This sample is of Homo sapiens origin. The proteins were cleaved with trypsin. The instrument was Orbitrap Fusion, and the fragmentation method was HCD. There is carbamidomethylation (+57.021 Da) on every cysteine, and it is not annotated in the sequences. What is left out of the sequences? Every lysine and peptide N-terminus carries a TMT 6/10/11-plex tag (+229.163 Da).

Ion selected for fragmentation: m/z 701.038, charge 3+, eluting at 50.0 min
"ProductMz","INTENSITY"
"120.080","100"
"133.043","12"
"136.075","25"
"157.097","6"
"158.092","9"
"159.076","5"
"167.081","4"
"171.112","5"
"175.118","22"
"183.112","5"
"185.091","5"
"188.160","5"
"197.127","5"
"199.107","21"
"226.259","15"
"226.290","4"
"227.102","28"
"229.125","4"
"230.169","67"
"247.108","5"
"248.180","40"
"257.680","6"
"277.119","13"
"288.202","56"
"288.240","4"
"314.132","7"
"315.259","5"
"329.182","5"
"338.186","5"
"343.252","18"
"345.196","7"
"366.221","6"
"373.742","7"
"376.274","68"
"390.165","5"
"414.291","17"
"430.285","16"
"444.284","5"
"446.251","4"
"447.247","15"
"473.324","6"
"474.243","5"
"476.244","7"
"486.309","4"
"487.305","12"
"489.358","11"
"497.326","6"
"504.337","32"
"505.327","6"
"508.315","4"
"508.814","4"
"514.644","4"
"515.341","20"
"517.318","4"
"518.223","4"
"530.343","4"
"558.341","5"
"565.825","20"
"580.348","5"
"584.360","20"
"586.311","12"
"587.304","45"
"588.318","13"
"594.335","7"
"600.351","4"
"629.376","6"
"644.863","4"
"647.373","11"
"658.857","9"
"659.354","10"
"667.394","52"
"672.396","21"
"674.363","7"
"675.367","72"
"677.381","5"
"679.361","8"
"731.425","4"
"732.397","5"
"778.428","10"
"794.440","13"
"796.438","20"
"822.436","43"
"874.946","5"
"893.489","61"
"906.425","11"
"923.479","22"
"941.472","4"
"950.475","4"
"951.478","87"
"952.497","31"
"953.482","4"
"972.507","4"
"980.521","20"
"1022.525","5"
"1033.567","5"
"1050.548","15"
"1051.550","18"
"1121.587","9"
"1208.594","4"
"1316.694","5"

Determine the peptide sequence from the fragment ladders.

The precursor's neutral mass is 2100.092 Da, given m/z 701.038 and charge 3+.

Here is the y series, read from the C-terminus and starting from water plus a proton (19.018):
y1 376.274: +357.256 = K(+229.16)
y2 504.337: +128.063 = Q
y3 667.394: +163.057 = Y
y4 796.438: +129.044 = E
y5 893.489: +97.051 = P
y6 980.521: +87.032 = S
y7 1051.550: +71.029 = A
Remainder from the last y ion to MH+: 1049.55 = residues left unassigned

b-ion series, N-terminus onward, starting at 1.007 (a proton):
b1 343.252: +342.245 = L/I with the terminal +229.16
b2 414.291: +71.039 = A
b3 515.341: +101.050 = T
b4 675.367: +160.026 = C(+57.02)
b5 822.436: +147.069 = F
b6 951.478: +129.042 = E
b7 1050.548: +99.070 = V
b8 1121.587: +71.039 = A

Result: LATCFEVASPEYQK, 2100.097 Da (calculated). Note that the steps do not separate L from I.

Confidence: confident, 99%
What each peak is:
immonium F	120.080
immonium C(cam)	133.043
immonium Y	136.075
internal SP-CO	157.097
internal AS	159.076
internal SP-H2O	167.081
internal VA	171.112
internal SP	185.091
internal PE-CO	199.107
internal PE	227.102
intact tag	230.169
internal FE	277.119
internal SPE	314.132
a1	315.259
b1	343.252
y1	376.274
internal PEY	390.165
b2	414.291
y5++	447.247
y2-NH3	487.305
b3-H2O	497.326
y2	504.337
b3	515.341
internal PEYQ	518.223
a4	647.373
y3	667.394
b4	675.367
y4-H2O	778.428
a5	794.440
y4	796.438
b5	822.436
y5	893.489
a6	923.479
b6	951.478
y6	980.521
b7	1050.548
y7	1051.550
b8	1121.587